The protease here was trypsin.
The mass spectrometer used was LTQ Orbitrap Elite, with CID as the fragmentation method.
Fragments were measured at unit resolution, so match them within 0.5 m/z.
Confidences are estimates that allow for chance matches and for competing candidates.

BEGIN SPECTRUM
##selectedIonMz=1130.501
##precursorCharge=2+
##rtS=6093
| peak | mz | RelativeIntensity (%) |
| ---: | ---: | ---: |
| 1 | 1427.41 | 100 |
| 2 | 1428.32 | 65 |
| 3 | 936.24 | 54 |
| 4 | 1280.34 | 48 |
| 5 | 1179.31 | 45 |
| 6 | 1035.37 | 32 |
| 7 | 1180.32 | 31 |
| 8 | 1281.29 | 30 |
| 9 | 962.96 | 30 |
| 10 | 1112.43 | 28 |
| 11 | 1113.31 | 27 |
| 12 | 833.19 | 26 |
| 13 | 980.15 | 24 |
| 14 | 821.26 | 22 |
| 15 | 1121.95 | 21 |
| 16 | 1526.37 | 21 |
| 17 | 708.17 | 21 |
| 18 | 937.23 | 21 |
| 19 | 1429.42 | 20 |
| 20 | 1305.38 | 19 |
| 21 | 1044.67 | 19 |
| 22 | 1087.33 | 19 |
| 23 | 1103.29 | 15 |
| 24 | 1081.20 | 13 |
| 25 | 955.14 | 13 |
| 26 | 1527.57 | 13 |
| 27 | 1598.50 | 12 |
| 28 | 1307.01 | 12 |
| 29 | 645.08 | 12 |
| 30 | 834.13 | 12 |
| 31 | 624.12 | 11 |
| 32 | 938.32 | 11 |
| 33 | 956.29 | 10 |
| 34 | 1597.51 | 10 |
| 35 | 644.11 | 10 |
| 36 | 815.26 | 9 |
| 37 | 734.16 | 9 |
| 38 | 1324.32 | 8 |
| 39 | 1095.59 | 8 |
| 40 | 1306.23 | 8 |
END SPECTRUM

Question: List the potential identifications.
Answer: GDYPDDAVFTGSVDIM(ox)QGNSR, probability 99%

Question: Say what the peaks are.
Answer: 708.17 [y6] | 821.26 [y7] | 936.24 [y8] | 1035.37 [y9] | 1179.31 [y11] | 1280.34 [y12] | 1427.41 [y13] | 1526.37 [y14] | 1597.51 [y15] | 962.96 [y18(2+)] | 734.16 [b7] | 833.19 [b8] | 980.15 [b9] | 1081.20 [b10] | 1324.32 [b13] | 645.08 [b6-H2O] | 834.13 [b8 iso1] | 937.23 [y8 iso1] | 1180.32 [y11 iso1] | 1281.29 [y12 iso1] | 1428.32 [y13 iso1] | 1598.50 [y15 iso1]

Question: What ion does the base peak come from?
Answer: At m/z 1427.41 the ion is y13, which denotes the last 13 residues (FTGSVDIMQGNSR), charge 1+.